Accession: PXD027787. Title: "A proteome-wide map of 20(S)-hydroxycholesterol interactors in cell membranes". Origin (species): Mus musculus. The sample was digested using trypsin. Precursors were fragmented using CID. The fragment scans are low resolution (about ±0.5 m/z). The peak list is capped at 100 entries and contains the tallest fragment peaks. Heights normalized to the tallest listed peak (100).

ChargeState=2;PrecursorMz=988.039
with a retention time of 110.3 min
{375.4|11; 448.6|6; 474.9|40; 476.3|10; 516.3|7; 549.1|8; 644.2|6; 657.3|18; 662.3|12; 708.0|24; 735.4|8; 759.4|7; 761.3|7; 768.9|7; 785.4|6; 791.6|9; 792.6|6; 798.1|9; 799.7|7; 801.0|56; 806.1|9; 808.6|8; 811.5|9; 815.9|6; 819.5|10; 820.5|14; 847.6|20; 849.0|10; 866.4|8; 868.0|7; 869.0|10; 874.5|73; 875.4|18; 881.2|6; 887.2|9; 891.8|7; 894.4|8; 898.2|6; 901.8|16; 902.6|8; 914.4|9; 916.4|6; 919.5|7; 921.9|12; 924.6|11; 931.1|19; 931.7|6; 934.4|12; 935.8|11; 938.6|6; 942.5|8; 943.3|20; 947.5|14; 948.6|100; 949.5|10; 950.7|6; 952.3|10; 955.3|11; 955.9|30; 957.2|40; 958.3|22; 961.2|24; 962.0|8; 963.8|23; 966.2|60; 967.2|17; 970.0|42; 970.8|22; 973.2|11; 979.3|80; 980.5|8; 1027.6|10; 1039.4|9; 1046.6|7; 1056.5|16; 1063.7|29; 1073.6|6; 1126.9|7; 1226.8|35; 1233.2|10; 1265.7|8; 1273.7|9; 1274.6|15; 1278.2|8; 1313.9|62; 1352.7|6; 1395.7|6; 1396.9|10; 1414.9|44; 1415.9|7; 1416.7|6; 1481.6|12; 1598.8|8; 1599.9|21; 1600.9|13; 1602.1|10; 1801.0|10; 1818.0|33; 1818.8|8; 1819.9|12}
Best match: NLFWTSYDTNK(+229.16)K(+229.16)
Certainty: very high, 99%
Chemical formula: C86[13C]8H141N19[15N]2O25
Monoisotopic mass: 1974.0617 Da
Share of listed intensity explained: 40%
Bonds covered: 10 of 11
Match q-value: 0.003
Protein match: Prolow-density lipoprotein receptor-related protein 1 (Lrp1, Q91ZX7)
Taxon: Mus musculus
Order not shown by the fragments: N10-K11
Fragment matches:
847.6 y3
948.6 y4
1063.7 y5
1226.8 y6
1313.9 y7
657.3 y7²⁺
1414.9 y8
708.0 y8²⁺
1600.9 y9
801.0 y9²⁺
874.5 y10²⁺
931.1 y11²⁺
375.4 b3
662.3 b5
1027.6 b8
1599.9 b11
931.7 y4-NH3
1046.6 y5-NH3
979.3 prec-H2O²⁺
949.5 y4 isotope
1415.9 y8 isotope